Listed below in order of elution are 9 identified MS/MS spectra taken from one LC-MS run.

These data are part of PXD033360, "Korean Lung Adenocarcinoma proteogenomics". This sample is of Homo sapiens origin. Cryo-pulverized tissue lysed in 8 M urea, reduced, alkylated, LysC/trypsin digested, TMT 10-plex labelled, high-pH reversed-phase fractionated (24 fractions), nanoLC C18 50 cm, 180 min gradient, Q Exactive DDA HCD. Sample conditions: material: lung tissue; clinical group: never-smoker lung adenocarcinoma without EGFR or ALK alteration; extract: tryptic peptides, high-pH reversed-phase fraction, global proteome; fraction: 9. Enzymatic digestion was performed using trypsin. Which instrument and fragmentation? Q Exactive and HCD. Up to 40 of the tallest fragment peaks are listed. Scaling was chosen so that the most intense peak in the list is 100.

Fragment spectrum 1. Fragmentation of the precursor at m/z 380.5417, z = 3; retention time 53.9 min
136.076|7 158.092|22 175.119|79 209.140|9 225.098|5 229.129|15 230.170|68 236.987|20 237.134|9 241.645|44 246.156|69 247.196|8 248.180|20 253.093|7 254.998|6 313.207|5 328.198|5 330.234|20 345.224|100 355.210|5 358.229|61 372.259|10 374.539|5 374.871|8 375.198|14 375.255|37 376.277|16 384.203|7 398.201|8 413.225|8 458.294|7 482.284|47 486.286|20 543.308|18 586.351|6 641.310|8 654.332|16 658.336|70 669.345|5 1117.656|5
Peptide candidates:
1. (tmt)-QQGDHVAR (confident, 99%)
Calculated monoisotopic mass: 1138.6046 Da; Bonds covered: 7 of 7; Neutral mass: 1138.603 Da; Residues the ladder does not order: none
Peaks accounted for:
* 158.092 = y1-NH3
* 175.119 = y1
* 209.140 = internal HV-CO
* 225.098 = internal DH-CO
* 229.129 = y2-NH3
* 230.170 = intact tag
* 237.134 = internal HV
* 241.645 = y4 2+
* 246.156 = y2
* 253.093 = internal DH
* 328.198 = y3-NH3
* 330.234 = a1
* 345.224 = y3
* 358.229 = b1
* 374.539 = precursor-H2O 3+
* 398.201 = b5 2+
* 458.294 = a2
* 482.284 = y4
* 486.286 = b2
* 543.308 = b3
* 641.310 = b4-NH3
* 654.332 = y6
* 658.336 = b4

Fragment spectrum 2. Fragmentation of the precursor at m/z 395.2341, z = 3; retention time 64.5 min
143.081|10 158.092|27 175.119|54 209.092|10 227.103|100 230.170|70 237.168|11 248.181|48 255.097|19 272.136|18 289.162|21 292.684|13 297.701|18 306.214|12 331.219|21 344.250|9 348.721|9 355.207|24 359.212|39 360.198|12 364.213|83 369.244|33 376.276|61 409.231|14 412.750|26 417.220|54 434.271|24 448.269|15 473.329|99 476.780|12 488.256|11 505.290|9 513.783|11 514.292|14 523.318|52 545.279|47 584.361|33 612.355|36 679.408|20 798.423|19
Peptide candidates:
1. (tmt)-RPGVGAGAGGR (confident, 99%)
Calculated monoisotopic mass: 1182.6784 Da; Bonds covered: 8 of 10; Neutral mass: 1182.680 Da; Residues the ladder does not order: P2-V4
Peaks accounted for:
* 158.092 = y1-NH3
* 175.119 = y1
* 230.170 = intact tag
* 272.136 = y3-NH3
* 289.162 = y3
* 348.721 = b5 2+
* 360.198 = y4
* 412.750 = b7 2+
* 417.220 = y5
* 448.269 = b8 2+
* 476.780 = b9 2+
* 488.256 = y6
* 505.290 = b10 2+
* 523.318 = b3-NH3
* 545.279 = y7
* 679.408 = b5-NH3
* 798.423 = y10

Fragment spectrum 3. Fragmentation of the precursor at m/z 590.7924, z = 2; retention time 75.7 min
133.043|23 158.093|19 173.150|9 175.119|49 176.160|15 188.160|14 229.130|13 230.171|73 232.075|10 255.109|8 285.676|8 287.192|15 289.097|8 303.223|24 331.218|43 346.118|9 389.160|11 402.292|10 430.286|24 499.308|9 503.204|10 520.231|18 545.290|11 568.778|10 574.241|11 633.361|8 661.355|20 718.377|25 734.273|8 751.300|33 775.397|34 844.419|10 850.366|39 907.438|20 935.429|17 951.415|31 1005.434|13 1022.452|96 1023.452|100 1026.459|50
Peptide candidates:
1. (tmt)-TVC(cam)AGGC(cam)AR (confident, 99%)
Calculated monoisotopic mass: 1179.5692 Da; Bonds covered: 7 of 8; Neutral mass: 1179.570 Da; Residues the ladder does not order: C3-A4
Peaks accounted for:
* 133.043 = imm(C(cam))
* 158.093 = y1-NH3
* 175.119 = y1
* 229.130 = y2-NH3
* 230.171 = intact tag
* 232.075 = internal C(cam)A
* 289.097 = internal C(cam)AG
* 303.223 = a1
* 331.218 = b1
* 346.118 = internal C(cam)AGG
* 389.160 = y3-NH3
* 402.292 = a2
* 430.286 = b2
* 503.204 = y5-NH3
* 520.231 = y5
* 574.241 = y6-NH3
* 633.361 = a4
* 661.355 = b4
* 718.377 = b5
* 734.273 = y7-NH3
* 751.300 = y7
* 775.397 = b6
* 850.366 = y8
* 907.438 = a7
* 935.429 = b7

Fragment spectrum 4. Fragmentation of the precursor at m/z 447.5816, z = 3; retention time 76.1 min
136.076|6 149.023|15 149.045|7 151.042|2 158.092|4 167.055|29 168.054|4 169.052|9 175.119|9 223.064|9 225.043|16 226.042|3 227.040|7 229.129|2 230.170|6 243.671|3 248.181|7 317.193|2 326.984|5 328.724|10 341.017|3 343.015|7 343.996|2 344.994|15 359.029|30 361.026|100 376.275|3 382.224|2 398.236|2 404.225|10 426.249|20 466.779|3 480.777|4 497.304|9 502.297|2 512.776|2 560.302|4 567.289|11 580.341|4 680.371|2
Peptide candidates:
1. (tmt)-RQM(ox)IYSAAR (fairly confident, 90%)
Calculated monoisotopic mass: 1339.7233 Da; Bonds covered: 5 of 8; Neutral mass: 1339.723 Da; Residues the ladder does not order: R1-M3
Peaks accounted for:
* 136.076 = imm(Y)
* 158.092 = y1-NH3
* 175.119 = y1
* 229.129 = y2-NH3
* 230.170 = intact tag
* 317.193 = y3
* 404.225 = y4
* 426.249 = precursor-CH4SO 3+
* 497.304 = b2-NH3
* 512.776 = b6 2+
* 567.289 = y5
* 680.371 = y6

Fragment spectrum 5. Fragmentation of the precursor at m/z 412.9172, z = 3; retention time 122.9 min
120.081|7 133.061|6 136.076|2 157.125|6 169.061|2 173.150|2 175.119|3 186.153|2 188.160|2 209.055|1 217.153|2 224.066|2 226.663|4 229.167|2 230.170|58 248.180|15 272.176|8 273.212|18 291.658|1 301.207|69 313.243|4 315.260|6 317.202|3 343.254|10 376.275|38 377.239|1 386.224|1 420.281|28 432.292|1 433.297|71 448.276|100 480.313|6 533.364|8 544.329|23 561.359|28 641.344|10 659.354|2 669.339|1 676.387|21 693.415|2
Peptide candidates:
1. (tmt)-AFIDQGK(tmt) (confident, 99%)
Calculated monoisotopic mass: 1235.7280 Da; Bonds covered: 6 of 6; Neutral mass: 1235.730 Da; Residues the ladder does not order: none
Peaks accounted for:
* 120.081 = imm(F)
* 217.153 = y2 2+
* 230.170 = intact tag
* 273.212 = a1
* 301.207 = b1
* 376.275 = y1
* 420.281 = a2
* 433.297 = y2
* 448.276 = b2
* 533.364 = a3
* 544.329 = y3-NH3
* 561.359 = b3
* 659.354 = y4-NH3
* 676.387 = b4

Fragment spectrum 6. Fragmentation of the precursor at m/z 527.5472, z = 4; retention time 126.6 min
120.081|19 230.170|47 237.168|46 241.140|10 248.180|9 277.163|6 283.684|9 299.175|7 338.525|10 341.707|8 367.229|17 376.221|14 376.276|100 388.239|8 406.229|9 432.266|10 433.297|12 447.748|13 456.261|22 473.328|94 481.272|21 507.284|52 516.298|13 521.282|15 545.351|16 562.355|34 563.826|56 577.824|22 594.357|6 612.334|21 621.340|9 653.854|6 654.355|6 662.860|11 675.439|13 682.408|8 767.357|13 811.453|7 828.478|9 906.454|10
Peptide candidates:
1. (tmt)-TTIHEM(ox)FLSTLDPK(tmt) (fairly confident, 90%)
Calculated monoisotopic mass: 2106.1437 Da; Bonds covered: 6 of 13; Neutral mass: 2106.160 Da; Residues the ladder does not order: T1-T2, M6-D12
Peaks accounted for:
* 120.081 = imm(F)
* 230.170 = intact tag
* 237.168 = y2 2+
* 341.707 = b4 2+
* 376.276 = y1
* 406.229 = b5 2+
* 432.266 = b2
* 473.328 = y2
* 545.351 = b3
* 682.408 = b4
* 811.453 = b5

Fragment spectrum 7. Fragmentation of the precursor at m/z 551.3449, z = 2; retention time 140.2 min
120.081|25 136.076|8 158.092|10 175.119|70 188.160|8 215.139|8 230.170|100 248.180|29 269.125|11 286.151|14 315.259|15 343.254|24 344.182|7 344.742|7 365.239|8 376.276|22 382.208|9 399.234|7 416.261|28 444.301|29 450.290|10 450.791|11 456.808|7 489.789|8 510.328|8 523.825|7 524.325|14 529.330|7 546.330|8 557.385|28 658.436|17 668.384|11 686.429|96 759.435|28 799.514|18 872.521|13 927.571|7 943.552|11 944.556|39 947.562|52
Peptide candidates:
1. (tmt)-LTLELQR (confident, 99%)
Calculated monoisotopic mass: 1100.6756 Da; Bonds covered: 6 of 6; Neutral mass: 1100.675 Da; Residues the ladder does not order: none
Peaks accounted for:
* 158.092 = y1-NH3
* 175.119 = y1
* 215.139 = internal TL
* 230.170 = intact tag
* 286.151 = y2-NH3
* 315.259 = a1
* 343.254 = b1
* 344.182 = internal TLE
* 399.234 = y3-NH3
* 416.261 = y3
* 444.301 = b2
* 557.385 = b3
* 658.436 = a4
* 686.429 = b4
* 759.435 = y6
* 799.514 = b5
* 927.571 = b6

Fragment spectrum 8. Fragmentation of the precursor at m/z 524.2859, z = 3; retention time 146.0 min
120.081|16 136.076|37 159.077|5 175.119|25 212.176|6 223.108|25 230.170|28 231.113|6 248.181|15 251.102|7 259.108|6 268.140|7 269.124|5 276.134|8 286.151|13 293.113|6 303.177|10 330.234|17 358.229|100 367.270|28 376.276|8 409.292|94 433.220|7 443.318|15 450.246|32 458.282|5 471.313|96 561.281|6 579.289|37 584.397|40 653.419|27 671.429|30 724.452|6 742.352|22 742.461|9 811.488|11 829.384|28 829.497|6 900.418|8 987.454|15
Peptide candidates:
1. (tmt)-QLLSASYEFQR (confident, 99%)
Calculated monoisotopic mass: 1569.8354 Da; Bonds covered: 10 of 10; Neutral mass: 1569.836 Da; Residues the ladder does not order: none
Peaks accounted for:
* 120.081 = imm(F)
* 136.076 = imm(Y)
* 159.077 = internal SA
* 175.119 = y1
* 223.108 = internal SY-CO
* 230.170 = intact tag
* 251.102 = internal SY
* 276.134 = internal FQ
* 286.151 = y2-NH3
* 293.113 = internal YE
* 303.177 = y2
* 330.234 = a1
* 358.229 = b1
* 433.220 = y3-NH3
* 443.318 = a2
* 450.246 = y3
* 471.313 = b2
* 561.281 = y4-H2O
* 579.289 = y4
* 584.397 = b3
* 653.419 = b4-H2O
* 671.429 = b4
* 724.452 = b5-H2O
* 742.352 = y5
* 742.461 = b5
* 811.488 = b6-H2O
* 829.384 = y6
* 829.497 = b6
* 900.418 = y7
* 987.454 = y8

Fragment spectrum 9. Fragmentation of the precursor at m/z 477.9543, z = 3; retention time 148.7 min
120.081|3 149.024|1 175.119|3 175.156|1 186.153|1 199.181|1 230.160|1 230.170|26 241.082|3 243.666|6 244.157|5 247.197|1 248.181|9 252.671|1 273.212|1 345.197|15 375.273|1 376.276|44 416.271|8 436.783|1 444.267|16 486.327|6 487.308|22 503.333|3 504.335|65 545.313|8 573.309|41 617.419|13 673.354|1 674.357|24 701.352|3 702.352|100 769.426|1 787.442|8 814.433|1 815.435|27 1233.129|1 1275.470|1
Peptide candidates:
1. (tmt)-DVEELIQK(tmt) (confident, 99%)
Calculated monoisotopic mass: 1430.8386 Da; Bonds covered: 7 of 7; Neutral mass: 1430.841 Da; Residues the ladder does not order: none
Peaks accounted for:
* 230.170 = intact tag
* 244.157 = y2-NH3 2+
* 252.671 = y2 2+
* 345.197 = b1
* 376.276 = y1
* 416.271 = a2
* 444.267 = b2
* 486.327 = y2-H2O
* 487.308 = y2-NH3
* 504.335 = y2
* 545.313 = a3
* 573.309 = b3
* 617.419 = y3
* 674.357 = a4
* 702.352 = b4
* 787.442 = a5
* 815.435 = b5